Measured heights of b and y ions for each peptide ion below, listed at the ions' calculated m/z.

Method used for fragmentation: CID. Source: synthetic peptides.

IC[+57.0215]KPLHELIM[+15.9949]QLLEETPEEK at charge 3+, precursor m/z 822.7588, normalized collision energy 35
250.138	1 [b(4) 2+]
274.122	5 [b(2)]
276.155	5 [y(2)]
375.210	1 [b(6) 2+]
402.217	3 [b(3)]
405.198	2 [y(3)]
431.195	3 [y(7) 2+]
496.273	7 [b(8) 2+]
499.270	2 [b(4)]
502.251	41 [y(4)]
544.280	2 [y(9) 2+]
603.298	28 [y(5)]
608.309	3 [y(10) 2+]
612.354	6 [b(5)]
626.333	12 [b(10) 2+]
681.826	8 [y(11) 2+]
690.362	22 [b(11) 2+]
732.341	43 [y(6)]
738.369	10 [y(12) 2+]
746.904	100 [b(12) 2+]
749.413	15 [b(6)]
794.911	53 [y(13) 2+]
803.446	36 [b(13) 2+]
859.432	8 [y(14) 2+]
861.384	49 [y(7)]
867.968	40 [b(14) 2+]
878.455	5 [b(7)]
927.961	7 [y(15) 2+]
932.489	41 [b(15) 2+]
974.468	67 [y(8)]
984.503	33 [y(16) 2+]
991.539	10 [b(8)]
1031.539	9 [b(17) 2+]
1033.030	9 [y(17) 2+]
1087.552	18 [y(9)]
1096.061	8 [b(18) 2+]
1097.077	17 [y(18) 2+]
1104.623	16 [b(9)]
1160.582	10 [b(19) 2+]
1215.610	5 [y(10)]
1251.659	2 [b(10)]
1362.646	3 [y(11)]
1379.717	1 [b(11)]
1475.730	1 [y(12)]
1492.802	1 [b(12)]
1588.814	1 [y(13)]
1854.915	1 [y(15)]

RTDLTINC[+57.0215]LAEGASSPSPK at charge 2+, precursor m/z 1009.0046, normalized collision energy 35
331.198	2 [y(3)]
373.183	32 [b(3)]
428.250	22 [y(4)]
430.211	1 [y(9) 2+]
486.267	11 [b(4)]
515.282	17 [y(5)]
522.272	2 [y(11) 2+]
544.282	3 [b(9) 2+]
587.315	11 [b(5)]
602.287	28 [y(12) 2+]
602.314	28 [y(6)]
644.322	3 [b(11) 2+]
659.309	5 [y(13) 2+]
672.832	14 [b(12) 2+]
673.352	8 [y(7)]
700.399	23 [b(6)]
708.351	5 [b(13) 2+]
730.373	73 [y(8)]
751.867	4 [b(14) 2+]
766.375	2 [y(15) 2+]
795.383	6 [b(15) 2+]
814.442	30 [b(7)]
822.917	5 [y(16) 2+]
859.416	33 [y(9)]
880.430	9 [y(17) 2+]
887.425	4 [b(17) 2+]
930.453	50 [y(10)]
930.954	50 [y(18) 2+]
974.472	20 [b(8)]
1043.537	16 [y(11)]
1087.556	35 [b(9)]
1158.594	45 [b(10)]
1203.567	17 [y(12)]
1287.636	100 [b(11)]
1317.610	34 [y(13)]
1344.658	13 [b(12)]
1415.695	53 [b(13)]
1430.694	16 [y(14)]
1502.727	40 [b(14)]
1531.742	15 [y(15)]
1589.759	100 [b(15)]
1644.826	59 [y(16)]
1686.812	6 [b(16)]
1759.853	12 [y(17)]
1773.844	69 [b(17)]
1860.901	3 [y(18)]
1870.896	3 [b(18)]

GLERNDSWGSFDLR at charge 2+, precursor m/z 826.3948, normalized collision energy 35
288.203	52 [y(2)]
300.155	1 [b(3)]
403.230	1 [y(3)]
456.257	3 [b(4)]
479.723	1 [b(8) 2+]
484.235	1 [y(8) 2+]
508.233	1 [b(9) 2+]
541.749	1 [y(9) 2+]
550.298	1 [y(4)]
570.299	1 [b(5)]
637.330	2 [y(5)]
676.821	13 [y(11) 2+]
682.797	1 [b(12) 2+]
685.326	43 [b(6)]
694.352	6 [y(6)]
739.339	1 [b(13) 2+]
741.342	1 [y(12) 2+]
772.358	3 [b(7)]
880.431	3 [y(7)]
958.438	4 [b(8)]
967.463	41 [y(8)]
1015.459	2 [b(9)]
1082.490	3 [y(9)]
1102.491	2 [b(10)]
1196.533	5 [y(10)]
1249.560	2 [b(11)]
1352.634	1 [y(11)]
1364.587	100 [b(12)]
1477.671	3 [b(13)]

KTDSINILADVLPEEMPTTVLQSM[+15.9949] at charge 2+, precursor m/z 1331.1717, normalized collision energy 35
381.144	1 [y(3)]
432.209	1 [b(4)]
494.228	3 [y(4)]
545.293	1 [b(5)]
593.296	1 [y(5)]
642.364	1 [b(12) 2+]
659.336	1 [b(6)]
694.344	1 [y(6)]
755.412	1 [b(14) 2+]
772.420	4 [b(7)]
795.392	1 [y(7)]
819.933	1 [b(15) 2+]
885.453	8 [b(16) 2+]
885.504	8 [b(8)]
892.444	13 [y(8)]
956.541	6 [b(9)]
984.503	1 [b(18) 2+]
1023.485	6 [y(9)]
1035.027	1 [b(19) 2+]
1071.568	6 [b(10)]
1084.561	1 [b(20) 2+]
1141.103	1 [b(21) 2+]
1152.527	5 [y(10)]
1170.636	27 [b(11)]
1205.133	2 [b(22) 2+]
1248.649	4 [b(23) 2+]
1281.570	1 [y(11)]
1283.721	100 [b(12)]
1378.623	78 [y(12)]
1380.773	5 [b(13)]
1491.707	23 [y(13)]
1509.816	2 [b(14)]
1590.775	2 [y(14)]
1638.859	6 [b(15)]
1705.802	3 [y(15)]
1769.899	12 [b(16)]
1776.839	3 [y(16)]
1866.952	1 [b(17)]
1889.923	3 [y(17)]
1967.999	1 [b(18)]

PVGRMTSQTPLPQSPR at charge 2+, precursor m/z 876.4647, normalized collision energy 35
254.150	1 [b(3)]
272.172	4 [y(2)]
359.204	12 [y(3)]
410.251	14 [b(4)]
429.219	2 [b(8) 2+]
448.253	4 [y(8) 2+]
487.262	2 [y(4)]
512.283	1 [y(9) 2+]
528.269	1 [b(10) 2+]
541.292	6 [b(5)]
555.799	2 [y(10) 2+]
584.315	60 [y(5)]
633.337	2 [b(12) 2+]
642.339	5 [b(6)]
671.843	1 [y(12) 2+]
697.366	6 [b(13) 2+]
697.399	6 [y(6)]
729.371	9 [b(7)]
740.882	2 [b(14) 2+]
749.893	14 [y(13) 2+]
778.404	22 [y(14) 2+]
789.409	5 [b(15) 2+]
794.452	86 [y(7)]
827.938	11 [y(15) 2+]
857.430	40 [b(8)]
895.500	30 [y(8)]
958.477	24 [b(9)]
1023.558	26 [y(9)]
1055.530	4 [b(10)]
1110.590	40 [y(10)]
1168.614	100 [b(11)]
1211.638	34 [y(11)]
1265.667	1 [b(12)]
1342.678	49 [y(12)]
1393.726	19 [b(13)]
1480.758	12 [b(14)]
1498.779	1 [y(13)]
1555.801	1 [y(14)]
1577.810	9 [b(15)]

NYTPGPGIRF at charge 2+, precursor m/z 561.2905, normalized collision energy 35
166.086	1 [y(1)]
278.114	46 [b(2)]
295.176	1 [y(5) 2+]
322.187	6 [y(2)]
323.687	1 [y(6) 2+]
372.214	8 [y(7) 2+]
379.161	33 [b(3)]
422.737	20 [y(8) 2+]
435.271	1 [y(3)]
476.214	1 [b(4)]
478.751	6 [b(9) 2+]
492.293	1 [y(4)]
504.269	2 [y(9) 2+]
533.235	2 [b(5)]
589.346	3 [y(5)]
630.288	1 [b(6)]
646.367	3 [y(6)]
687.310	1 [b(7)]
743.420	100 [y(7)]
800.394	4 [b(8)]
844.468	29 [y(8)]
956.495	1 [b(9)]
1007.531	1 [y(9)]

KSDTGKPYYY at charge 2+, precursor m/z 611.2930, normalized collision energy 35
182.081	3 [y(1)]
216.134	5 [b(2)]
245.119	1 [b(5) 2+]
309.166	1 [b(6) 2+]
331.161	22 [b(3)]
345.145	43 [y(2)]
367.181	1 [y(5) 2+]
432.209	5 [b(4)]
439.224	5 [b(8) 2+]
446.216	2 [y(7) 2+]
489.230	11 [b(5)]
508.208	4 [y(3)]
520.756	100 [b(9) 2+]
547.245	3 [y(9) 2+]
605.261	11 [y(4)]
617.325	19 [b(6)]
714.378	4 [b(7)]
733.356	4 [y(5)]
790.377	16 [y(6)]
877.441	43 [b(8)]
891.425	41 [y(7)]
1006.452	25 [y(8)]
1040.505	8 [b(9)]
1093.484	75 [y(9)]

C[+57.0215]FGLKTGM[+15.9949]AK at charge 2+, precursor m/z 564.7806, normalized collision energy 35
218.150	7 [y(2)]
262.131	5 [y(5) 2+]
308.106	25 [b(2)]
326.178	2 [y(6) 2+]
354.181	2 [b(6) 2+]
365.128	72 [b(3)]
365.185	72 [y(3)]
411.231	23 [y(8) 2+]
422.207	17 [y(4)]
478.212	24 [b(4)]
484.765	19 [y(9) 2+]
523.254	92 [y(5)]
606.307	5 [b(5)]
651.349	62 [y(6)]
707.354	10 [b(6)]
764.376	18 [b(7)]
764.433	18 [y(7)]
821.455	100 [y(8)]
911.411	8 [b(8)]
968.523	2 [y(9)]
982.448	20 [b(9)]

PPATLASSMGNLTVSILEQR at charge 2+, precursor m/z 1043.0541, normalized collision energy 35
303.178	10 [y(2)]
367.198	10 [b(4)]
432.220	12 [y(3)]
480.282	15 [b(5)]
545.304	29 [y(4)]
551.319	24 [b(6)]
615.346	1 [y(11) 2+]
638.351	15 [b(7)]
658.388	13 [y(5)]
724.382	1 [y(13) 2+]
725.383	8 [b(8)]
745.420	100 [y(6)]
803.417	3 [y(15) 2+]
844.489	33 [y(7)]
856.423	14 [b(9)]
910.483	1 [y(17) 2+]
913.445	7 [b(10)]
945.536	67 [y(8)]
994.528	14 [y(19) 2+]
1027.488	12 [b(11)]
1058.620	27 [y(9)]
1140.572	15 [b(12)]
1172.663	22 [y(10)]
1229.685	84 [y(11)]
1241.620	6 [b(13)]
1340.688	12 [b(14)]
1360.725	48 [y(12)]
1427.720	5 [b(15)]
1447.757	47 [y(13)]
1534.789	67 [y(14)]
1540.804	4 [b(16)]
1605.827	41 [y(15)]
1653.888	4 [b(17)]
1718.911	9 [y(16)]
1782.931	5 [b(18)]
1819.958	10 [y(17)]
1890.995	4 [y(18)]
1910.989	2 [b(19)]
1988.048	1 [y(19)]